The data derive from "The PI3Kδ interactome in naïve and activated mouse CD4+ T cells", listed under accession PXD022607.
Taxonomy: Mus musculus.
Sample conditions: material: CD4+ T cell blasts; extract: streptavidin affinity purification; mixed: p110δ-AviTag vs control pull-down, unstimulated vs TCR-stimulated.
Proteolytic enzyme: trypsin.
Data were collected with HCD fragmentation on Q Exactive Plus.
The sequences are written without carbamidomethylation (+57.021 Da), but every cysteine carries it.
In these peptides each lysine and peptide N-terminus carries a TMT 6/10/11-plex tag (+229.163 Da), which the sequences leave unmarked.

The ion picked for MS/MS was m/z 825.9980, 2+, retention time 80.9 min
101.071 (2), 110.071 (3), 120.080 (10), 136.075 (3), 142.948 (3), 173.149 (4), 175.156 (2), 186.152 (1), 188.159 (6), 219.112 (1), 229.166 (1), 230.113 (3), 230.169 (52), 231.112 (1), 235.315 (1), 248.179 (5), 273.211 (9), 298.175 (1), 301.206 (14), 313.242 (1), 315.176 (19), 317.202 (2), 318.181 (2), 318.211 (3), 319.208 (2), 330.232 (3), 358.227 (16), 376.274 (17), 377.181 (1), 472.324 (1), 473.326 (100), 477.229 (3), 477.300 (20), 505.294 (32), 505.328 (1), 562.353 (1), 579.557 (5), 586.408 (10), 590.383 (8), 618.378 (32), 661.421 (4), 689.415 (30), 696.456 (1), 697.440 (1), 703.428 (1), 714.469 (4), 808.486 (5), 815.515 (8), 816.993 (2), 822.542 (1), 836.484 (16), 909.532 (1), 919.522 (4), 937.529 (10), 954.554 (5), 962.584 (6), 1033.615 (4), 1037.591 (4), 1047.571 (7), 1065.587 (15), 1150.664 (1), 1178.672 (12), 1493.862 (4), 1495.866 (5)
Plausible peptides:
  AGFLAFTQLPK | 99%
Modifications: only the fixed ones; Intensity explained: 84%; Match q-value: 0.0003; Protein match: DnaJ heat shock protein family (Hsp40) member C13 (Dnajc13, D4AFX7)
Assigned peaks: 473.326 [y2] | 230.169 [whole tag] | 505.294 [b3] | 618.378 [b4] | 689.415 [b5] | 477.300 [a3] | 376.274 [y1] | 358.227 [b2] | 836.484 [b6] | 1065.587 [b8] | 301.206 [b1] | 1178.672 [b9] | 120.080 [Imm-F] | 937.529 [b7] | 586.408 [y3] | 273.211 [a1] | 590.383 [a4] | 815.515 [y5] | 1047.571 [b8-H2O] | 962.584 [y6] | 808.486 [a6] | 919.522 [b7-H2O] | 1033.615 [y7] | 1037.591 [a8] | 714.469 [y4] | 661.421 [a5] | 330.232 [a2] | 230.113 [internal-TQ] | 816.993 [precursor-H2O(2+)] | 318.181 [internal-GFL] | 101.071 [Imm-Q] | 377.181 [internal-FTQ] | 696.456 [y4-H2O] | 697.440 [y4-NH3] | 909.532 [a7] | 219.112 [internal-AF]